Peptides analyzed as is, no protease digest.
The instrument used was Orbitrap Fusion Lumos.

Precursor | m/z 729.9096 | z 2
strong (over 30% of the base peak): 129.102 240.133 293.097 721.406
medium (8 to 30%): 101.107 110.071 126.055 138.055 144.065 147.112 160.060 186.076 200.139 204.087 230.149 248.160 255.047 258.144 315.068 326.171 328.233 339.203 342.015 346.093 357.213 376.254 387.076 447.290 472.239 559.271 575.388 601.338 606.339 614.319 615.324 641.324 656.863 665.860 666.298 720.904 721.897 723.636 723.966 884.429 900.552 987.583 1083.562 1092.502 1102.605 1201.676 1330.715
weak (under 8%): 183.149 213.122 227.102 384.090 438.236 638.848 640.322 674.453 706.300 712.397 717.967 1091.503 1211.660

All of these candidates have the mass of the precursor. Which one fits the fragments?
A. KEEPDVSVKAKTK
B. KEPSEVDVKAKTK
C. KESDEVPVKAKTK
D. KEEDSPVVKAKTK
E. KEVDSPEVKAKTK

KEVDSPEVKAKTK, option E. Count the b and y ions that match: 16 for A, 16 for B, 16 for C, 16 for D and 22 for E.

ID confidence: 0.99
Ion assignments: 147.112 = y1 | 248.160 = y2 | 376.254 = y3 | 447.290 = y4 | 575.388 = y5 | 674.453 = y6 | 900.552 = y8 | 987.583 = y9 | 1102.605 = y10 | 1201.676 = y11 | 601.338 = y11^2 | 1330.715 = y12 | 665.860 = y12^2 | 258.144 = b2 | 357.213 = b3 | 472.239 = b4 | 559.271 = b5 | 884.429 = b8 | 1083.562 = b10 | 1211.660 = b11 | 606.339 = b11^2 | 656.863 = b12^2 | 129.102 = y1-18 | 240.133 = b2-18 | 339.203 = b3-18 | 101.107 = a1 | 230.149 = a2 | 720.904 = precursor-18^2 | 721.406 = precursor-17^2 | 200.139 = int(KA) | 227.102 = int(PE) | 326.171 = int(PEV) | 328.233 = int(KAK)